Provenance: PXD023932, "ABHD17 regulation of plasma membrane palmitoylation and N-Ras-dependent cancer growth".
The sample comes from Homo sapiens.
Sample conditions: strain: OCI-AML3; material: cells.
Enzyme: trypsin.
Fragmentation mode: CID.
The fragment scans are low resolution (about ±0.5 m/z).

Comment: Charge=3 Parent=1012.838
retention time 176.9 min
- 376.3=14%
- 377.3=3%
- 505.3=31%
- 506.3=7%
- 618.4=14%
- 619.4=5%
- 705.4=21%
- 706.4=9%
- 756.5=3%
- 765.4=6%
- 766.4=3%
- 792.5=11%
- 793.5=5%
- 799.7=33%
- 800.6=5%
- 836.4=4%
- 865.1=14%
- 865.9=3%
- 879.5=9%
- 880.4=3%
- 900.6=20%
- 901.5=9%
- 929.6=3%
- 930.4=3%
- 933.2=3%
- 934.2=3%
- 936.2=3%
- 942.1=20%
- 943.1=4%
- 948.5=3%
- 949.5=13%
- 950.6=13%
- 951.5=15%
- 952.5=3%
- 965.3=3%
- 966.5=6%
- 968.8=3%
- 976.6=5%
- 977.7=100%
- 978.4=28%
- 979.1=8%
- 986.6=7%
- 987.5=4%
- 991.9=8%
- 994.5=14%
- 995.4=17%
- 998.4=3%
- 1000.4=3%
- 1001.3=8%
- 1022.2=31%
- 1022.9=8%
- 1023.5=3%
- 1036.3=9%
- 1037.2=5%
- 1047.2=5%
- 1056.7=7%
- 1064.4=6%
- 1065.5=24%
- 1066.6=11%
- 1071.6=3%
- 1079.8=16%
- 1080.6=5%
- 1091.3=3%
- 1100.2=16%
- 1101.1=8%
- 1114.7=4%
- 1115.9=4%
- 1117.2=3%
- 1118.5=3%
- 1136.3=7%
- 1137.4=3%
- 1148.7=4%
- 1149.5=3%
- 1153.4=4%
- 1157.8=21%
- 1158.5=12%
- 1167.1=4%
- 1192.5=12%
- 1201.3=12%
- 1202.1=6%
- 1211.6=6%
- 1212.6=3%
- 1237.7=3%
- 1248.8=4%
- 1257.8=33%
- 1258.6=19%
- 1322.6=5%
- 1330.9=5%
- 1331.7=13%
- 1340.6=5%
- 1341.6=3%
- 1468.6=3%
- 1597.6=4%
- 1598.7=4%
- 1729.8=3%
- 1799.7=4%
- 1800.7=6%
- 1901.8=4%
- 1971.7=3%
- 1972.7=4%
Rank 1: (tmt)-LC(cam)YVALDFEQEMATAAS(fo)SSSLEK(tmt)
Conf.: 0.70
Runners-up: (tmt)-LC(cam)YVALDFEQEMAT(fo)AASSSSLEK(tmt) (0.15); another sequence or form (0.15)
Precursor neutral mass: 3035.492 Da
Ion assignments under the best match: 376.3 (y1+), 505.3 (y2+), 618.4 (y3+), 705.4 (y4+), 792.5 (y5+), 879.5 (y6+), 994.5 (y7+), 1065.5 (y8+), 1237.7 (y10+), 765.4 (b4+), 836.4 (b5+), 949.5 (b6+), 1064.4 (b7+), 1211.6 (b8+), 1340.6 (b9+), 1468.6 (b10+), 1597.6 (b11+), 799.7 (b11++), 865.1 (b12++), 1799.7 (b13+), 900.6 (b13++), 986.6 (b15++), 1022.2 (b16++), 1079.8 (b17++), 1118.5 (y9-H2O+), 942.1 (b14-H2O++), 977.7 (b15-H2O++), 1157.8 (b19-H2O++), 1201.3 (b20-H2O++), 1257.8 (b21-H2O++), 377.3 (y1+ 13C), 506.3 (y2+ 13C), 706.4 (y4+ 13C), 766.4 (b4+ 13C), 793.5 (y5+ 13C), 880.4 (y6+ 13C), 1066.6 (y8+ 13C), 1212.6 (b8+ 13C), 1341.6 (b9+ 13C), 1598.7 (b11+ 13C), 1800.7 (b13+ 13C)